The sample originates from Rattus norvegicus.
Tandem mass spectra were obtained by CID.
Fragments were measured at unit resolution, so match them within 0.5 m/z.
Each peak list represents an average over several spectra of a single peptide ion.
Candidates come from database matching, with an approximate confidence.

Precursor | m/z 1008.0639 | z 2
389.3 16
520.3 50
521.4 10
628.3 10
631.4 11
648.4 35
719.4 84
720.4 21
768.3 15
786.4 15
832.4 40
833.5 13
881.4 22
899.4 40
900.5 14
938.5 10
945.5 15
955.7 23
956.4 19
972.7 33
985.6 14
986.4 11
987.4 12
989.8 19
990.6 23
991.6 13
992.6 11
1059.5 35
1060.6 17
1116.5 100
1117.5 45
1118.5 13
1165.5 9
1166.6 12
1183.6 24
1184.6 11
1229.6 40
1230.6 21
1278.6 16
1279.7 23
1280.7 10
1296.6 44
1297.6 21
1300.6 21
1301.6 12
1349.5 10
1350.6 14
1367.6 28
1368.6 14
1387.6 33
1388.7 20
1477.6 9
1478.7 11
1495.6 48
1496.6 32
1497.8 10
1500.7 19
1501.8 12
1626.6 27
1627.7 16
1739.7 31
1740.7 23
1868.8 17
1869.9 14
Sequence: AVSSGILSALGNLLAQMIEK, secure, 99%
Modified residues: none
Theoretical neutral mass: 2014.1133 Da
Matched intensity: 88%
Bond coverage: 15 of 19
From protein: Peroxisomal membrane protein 2 (Pxmp2, Q07066)
Order not shown by the fragments: V2-I6
Ion assignments: 389.3 = y3, 520.3 = y4, 521.4 = y4 13C, 628.3 = b7, 648.4 = y5, 719.4 = y6, 720.4 = y6 13C, 768.3 = b9-H2O, 786.4 = b9, 832.4 = y7, 833.5 = y7 13C, 881.4 = b10-H2O, 899.4 = b10, 900.5 = b10 13C, 938.5 = b11-H2O, 945.5 = y8, 956.4 = b11, 972.7 = y19++, 1059.5 = y9, 1060.6 = y9 13C, 1116.5 = y10, 1117.5 = y10 13C, 1165.5 = b13-H2O, 1166.6 = b13-NH3, 1183.6 = b13, 1184.6 = b13 13C, 1229.6 = y11, 1230.6 = y11 13C, 1278.6 = b14-H2O, 1279.7 = b14-NH3, 1280.7 = b14-NH3 13C, 1296.6 = b14, 1297.6 = b14 13C, 1300.6 = y12, 1301.6 = y12 13C, 1350.6 = b15-NH3, 1367.6 = b15, 1368.6 = b15 13C, 1387.6 = y13, 1388.7 = y13 13C, 1477.6 = b16-H2O, 1478.7 = b16-NH3, 1495.6 = b16, 1496.6 = b16 13C, 1500.7 = y14, 1501.8 = y14 13C, 1626.6 = b17, 1627.7 = b17 13C, 1739.7 = b18, 1740.7 = b18 13C, 1868.8 = b19, 1869.9 = b19 13C